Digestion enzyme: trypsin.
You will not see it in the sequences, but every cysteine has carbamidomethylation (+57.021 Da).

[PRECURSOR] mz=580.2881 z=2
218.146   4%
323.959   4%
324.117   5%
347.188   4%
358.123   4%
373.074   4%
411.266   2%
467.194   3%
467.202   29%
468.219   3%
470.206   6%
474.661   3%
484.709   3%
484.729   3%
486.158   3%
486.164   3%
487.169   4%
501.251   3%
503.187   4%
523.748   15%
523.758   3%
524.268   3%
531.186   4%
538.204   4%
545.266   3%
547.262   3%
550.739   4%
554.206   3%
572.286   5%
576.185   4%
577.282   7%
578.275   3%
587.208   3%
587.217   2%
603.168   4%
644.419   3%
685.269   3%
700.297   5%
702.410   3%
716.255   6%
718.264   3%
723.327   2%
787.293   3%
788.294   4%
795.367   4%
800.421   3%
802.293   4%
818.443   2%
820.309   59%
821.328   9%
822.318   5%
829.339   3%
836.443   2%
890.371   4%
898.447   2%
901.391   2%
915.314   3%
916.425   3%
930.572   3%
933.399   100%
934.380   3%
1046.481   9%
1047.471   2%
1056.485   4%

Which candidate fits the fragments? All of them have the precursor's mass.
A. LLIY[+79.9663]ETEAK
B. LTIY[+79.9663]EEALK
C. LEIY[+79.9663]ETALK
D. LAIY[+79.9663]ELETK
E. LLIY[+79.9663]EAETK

A - LLIY[+79.9663]ETEAK.

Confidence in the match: almost certain, 99%
What each peak is: 218.146 is y2, 347.188 is y3, 467.202 is y7^2, 470.206 is int. LIY[+79.9663], 486.164 is int. IY[+79.9663]E, 523.748 is y8^2, 577.282 is y5, 587.208 is int. IY[+79.9663]ET, 603.168 is int. Y[+79.9663]ETE, 795.367 is b6-18, 802.293 is y6-18, 820.309 is y6, 933.399 is y7, 1046.481 is y8